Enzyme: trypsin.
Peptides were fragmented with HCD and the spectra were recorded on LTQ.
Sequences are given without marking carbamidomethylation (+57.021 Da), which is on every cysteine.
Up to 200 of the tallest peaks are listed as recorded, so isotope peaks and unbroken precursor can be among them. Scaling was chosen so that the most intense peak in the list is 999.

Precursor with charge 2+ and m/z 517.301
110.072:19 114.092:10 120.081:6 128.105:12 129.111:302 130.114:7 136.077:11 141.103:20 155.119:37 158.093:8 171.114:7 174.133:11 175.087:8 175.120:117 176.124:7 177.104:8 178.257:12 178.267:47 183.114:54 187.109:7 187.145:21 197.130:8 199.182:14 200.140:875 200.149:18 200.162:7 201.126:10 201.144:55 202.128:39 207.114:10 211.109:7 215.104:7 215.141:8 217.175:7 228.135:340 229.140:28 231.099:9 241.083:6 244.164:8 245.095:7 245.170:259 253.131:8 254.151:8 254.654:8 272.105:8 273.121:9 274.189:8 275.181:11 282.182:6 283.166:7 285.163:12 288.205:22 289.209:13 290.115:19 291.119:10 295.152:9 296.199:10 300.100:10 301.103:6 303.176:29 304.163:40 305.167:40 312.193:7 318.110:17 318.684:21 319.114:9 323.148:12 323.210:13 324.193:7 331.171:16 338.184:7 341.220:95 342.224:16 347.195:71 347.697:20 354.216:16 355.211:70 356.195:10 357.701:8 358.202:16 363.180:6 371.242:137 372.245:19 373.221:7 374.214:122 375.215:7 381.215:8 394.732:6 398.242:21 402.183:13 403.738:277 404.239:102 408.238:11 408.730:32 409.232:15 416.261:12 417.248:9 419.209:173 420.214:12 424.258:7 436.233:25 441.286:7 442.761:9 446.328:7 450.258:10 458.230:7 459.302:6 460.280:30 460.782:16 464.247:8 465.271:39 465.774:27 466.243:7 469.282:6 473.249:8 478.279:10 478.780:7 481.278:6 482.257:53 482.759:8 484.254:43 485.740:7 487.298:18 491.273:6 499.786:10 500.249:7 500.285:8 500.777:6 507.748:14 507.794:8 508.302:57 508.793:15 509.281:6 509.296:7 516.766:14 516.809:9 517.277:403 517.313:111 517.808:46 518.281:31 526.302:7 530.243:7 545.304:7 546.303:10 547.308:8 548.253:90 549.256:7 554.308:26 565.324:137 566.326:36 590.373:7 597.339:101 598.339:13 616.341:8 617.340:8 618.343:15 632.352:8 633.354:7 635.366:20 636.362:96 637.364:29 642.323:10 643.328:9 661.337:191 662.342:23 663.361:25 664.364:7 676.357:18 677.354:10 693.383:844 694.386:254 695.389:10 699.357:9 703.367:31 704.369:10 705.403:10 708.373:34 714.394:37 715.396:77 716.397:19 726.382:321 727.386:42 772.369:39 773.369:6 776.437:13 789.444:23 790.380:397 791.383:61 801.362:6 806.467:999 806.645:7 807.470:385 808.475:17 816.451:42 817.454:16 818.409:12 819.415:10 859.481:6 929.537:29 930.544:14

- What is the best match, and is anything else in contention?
  NILGAGHPVR, probability 99%

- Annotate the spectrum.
  immonium H = 110.072, y1-NH3 = 158.093, internal-LG = 171.114, y1 = 175.120, y1 isotope = 176.124, internal-PV = 197.130, a2 = 200.140, b2-NH3 = 211.109, b2 = 228.135, b2 isotope = 229.140, y2 = 274.189, y5++ = 283.166, y6++ = 318.684, internal-GAGH = 323.148, b3-H2O = 323.210, b3-NH3 = 324.193, b3 = 341.220, b3 isotope = 342.224, y7++ = 347.195, y7++ isotope = 347.697, y3-NH3 = 354.216, internal-AGHP = 363.180, y3 = 371.242, y3 isotope = 372.245, b4-NH3 = 381.215, b4 = 398.242, y8++ = 403.738, y8++ isotope = 404.239, a5 = 441.286, y9++ = 460.280, y9++ isotope = 460.782, b5 = 469.282, y4-NH3 = 491.273, y4 = 508.302, precursor-NH3++ = 508.793, precursor-NH3++ isotope = 509.296, b6 = 526.302, y5 = 565.324, y5 isotope = 566.326, a7 = 635.366, y6 = 636.362, y6 isotope = 637.364, b7 = 663.361, b7 isotope = 664.364, y7-NH3 = 676.357, y7-NH3 isotope = 677.354, y7 = 693.383, y7 isotope = 694.386, y7 2nd isotope = 695.389, y8-NH3 = 789.444, y8 = 806.467, y8 isotope = 807.470, y8 2nd isotope = 808.475, b9 = 859.481